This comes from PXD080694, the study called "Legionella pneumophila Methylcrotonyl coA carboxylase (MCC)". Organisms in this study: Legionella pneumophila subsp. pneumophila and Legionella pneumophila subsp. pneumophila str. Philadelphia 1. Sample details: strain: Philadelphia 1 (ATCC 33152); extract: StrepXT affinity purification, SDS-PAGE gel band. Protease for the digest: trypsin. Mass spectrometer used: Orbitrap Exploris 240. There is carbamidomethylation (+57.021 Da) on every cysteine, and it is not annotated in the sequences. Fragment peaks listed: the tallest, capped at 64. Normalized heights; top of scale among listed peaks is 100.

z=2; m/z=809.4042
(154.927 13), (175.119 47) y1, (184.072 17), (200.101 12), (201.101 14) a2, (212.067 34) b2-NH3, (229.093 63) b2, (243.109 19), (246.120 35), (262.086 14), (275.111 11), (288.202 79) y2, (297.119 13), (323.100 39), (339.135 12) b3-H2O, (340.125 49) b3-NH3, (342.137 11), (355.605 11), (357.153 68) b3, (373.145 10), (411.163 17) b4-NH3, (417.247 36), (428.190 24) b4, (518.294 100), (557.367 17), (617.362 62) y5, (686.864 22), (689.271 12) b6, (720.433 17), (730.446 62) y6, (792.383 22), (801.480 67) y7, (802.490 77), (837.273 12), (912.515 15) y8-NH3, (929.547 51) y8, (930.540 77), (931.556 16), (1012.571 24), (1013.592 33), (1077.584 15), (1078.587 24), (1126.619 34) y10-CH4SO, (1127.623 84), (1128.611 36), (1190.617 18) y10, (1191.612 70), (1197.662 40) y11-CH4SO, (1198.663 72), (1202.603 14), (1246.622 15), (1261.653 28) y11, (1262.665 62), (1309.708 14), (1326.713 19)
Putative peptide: NNQANM(+15.99)QALITDLR
Est. probability: 99%
Modified residues: oxidation on M6
Calculated mass: 1616.7941 Da
Precursor mass error: -0.1 ppm
Share of listed intensity explained: 42%
Backbone bonds with an ion: 9 of 13
Neutral mass: 1616.794 Da
Order not fixed by the main ion series: N5-M6, I10-D12